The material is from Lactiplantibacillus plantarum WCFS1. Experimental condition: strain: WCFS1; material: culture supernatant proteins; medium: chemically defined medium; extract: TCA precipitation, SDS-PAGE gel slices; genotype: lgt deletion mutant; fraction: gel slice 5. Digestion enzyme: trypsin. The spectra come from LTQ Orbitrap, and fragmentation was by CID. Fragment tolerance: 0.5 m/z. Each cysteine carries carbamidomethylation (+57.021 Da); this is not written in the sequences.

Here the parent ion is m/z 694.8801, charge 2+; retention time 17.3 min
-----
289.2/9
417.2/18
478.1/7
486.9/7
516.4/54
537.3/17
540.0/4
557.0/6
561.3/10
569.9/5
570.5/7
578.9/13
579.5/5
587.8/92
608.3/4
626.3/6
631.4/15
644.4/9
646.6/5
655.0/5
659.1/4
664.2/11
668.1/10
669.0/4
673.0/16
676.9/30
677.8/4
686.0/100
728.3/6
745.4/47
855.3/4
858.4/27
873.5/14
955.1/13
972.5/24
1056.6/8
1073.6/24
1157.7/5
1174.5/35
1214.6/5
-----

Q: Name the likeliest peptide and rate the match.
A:
* TLTTNLNDVKNR | 0.99

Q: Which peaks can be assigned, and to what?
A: 289.2: y2; 516.4: y4; 631.4: y5; 745.4: y6; 858.4: y7; 486.9: y8++; 1073.6: y9; 537.3: y9++; 1174.5: y10; 587.8: y10++; 873.5: b8; 1214.6: b11; 728.3: y6-NH3; 1056.6: y9-NH3; 1157.7: y10-NH3; 578.9: y10-H2O++; 626.3: b6-H2O; 855.3: b8-H2O; 417.2: y3 or b4; 644.4: b6 or y11++; 972.5: y8 or b9; 686.0: parent-H2O++